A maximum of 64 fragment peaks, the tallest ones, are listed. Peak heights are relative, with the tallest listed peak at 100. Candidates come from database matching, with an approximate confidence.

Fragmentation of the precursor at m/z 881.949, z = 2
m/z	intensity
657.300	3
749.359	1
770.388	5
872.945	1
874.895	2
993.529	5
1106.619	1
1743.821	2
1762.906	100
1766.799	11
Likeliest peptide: AGYIDHIPTTVLDGYK, weak
Ion assignments: 993.53 = y9, 1106.62 = y10, 657.30 = b6, 770.39 = b7, 872.95 = p-H2O^2, 1762.91 = p

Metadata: Organism: Phytophthora nicotianae. The sample: material: zoospore flagella membrane fraction; time: zoospore stage; medium: V8 liquid medium, then 2% water agar for 7 days, zoospores released in water; extract: membrane-enriched (Mem-PER), SDS-PAGE gel band in-gel tryptic digest. The protein sample was treated with trypsin for digestion. Spectra from timsTOF Pro.